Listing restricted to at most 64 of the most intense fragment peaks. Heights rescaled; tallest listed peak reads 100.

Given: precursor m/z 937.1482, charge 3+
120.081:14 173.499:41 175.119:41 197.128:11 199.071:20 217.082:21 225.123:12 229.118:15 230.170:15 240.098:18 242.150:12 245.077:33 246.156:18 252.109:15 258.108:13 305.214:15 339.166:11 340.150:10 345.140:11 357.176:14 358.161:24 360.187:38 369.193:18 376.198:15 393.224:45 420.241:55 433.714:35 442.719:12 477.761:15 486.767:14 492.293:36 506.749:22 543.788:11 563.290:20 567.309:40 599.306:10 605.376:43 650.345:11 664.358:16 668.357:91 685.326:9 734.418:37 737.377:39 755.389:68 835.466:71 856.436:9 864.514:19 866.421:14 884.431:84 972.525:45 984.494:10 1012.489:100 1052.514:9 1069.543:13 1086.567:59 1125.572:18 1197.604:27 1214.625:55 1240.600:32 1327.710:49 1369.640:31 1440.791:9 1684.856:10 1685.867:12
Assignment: (+304.21)-DFTSEQIDEILQNHTEIVFAR 99%
Mods: a TMTpro tag on the N-terminus
Calculated mass: 2808.4255 Da
Error: -1.0 ppm
Matched intensity: 85%
Bond coverage: 20 of 20
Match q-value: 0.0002
Protein: Sodium/potassium-transporting ATPase subunit alpha-3 (Atp1a3, P06687)
Location: 662-682
Organism: Rattus norvegicus
Peaks accounted for: Imm-F 120.081, y1 175.119, int SE-18 199.071, int SE 217.082, int ID 229.118, int EQ-18 240.098, int QI 242.150, int DE 245.077, y2 246.156, int NH 252.109, int EQ 258.108, tag ion 305.214, int IDE-18 340.150, int SEQ 345.140, int QID 357.176, int IDE 358.161, y3-17 376.198, y3 393.224, b1 420.241, y8-18^2 477.761, y8^2 486.767, y4 492.293, y9^2 543.788, b2 567.309, y10-17^2 599.306, y5 605.376, b3-18 650.345, y11^2 664.358, b3 668.357, y6 734.418, b4-18 737.377, b4 755.389, y7 835.466, a5 856.436, b5-18 866.421, b5 884.431, y8 972.525, a6 984.494, b6 1012.489, y9-17 1069.543, y9 1086.567, b7 1125.572, y10-17 1197.604, y10 1214.625, b8 1240.600, y11 1327.710, b9 1369.640, y12 1440.791, y14 1684.856, y14 M+1 1685.867

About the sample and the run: Origin (species): Rattus norvegicus. Sample conditions: material: whole brain. Proteolysis: trypsin. Precursors were fragmented using HCD; instrument: Orbitrap Fusion.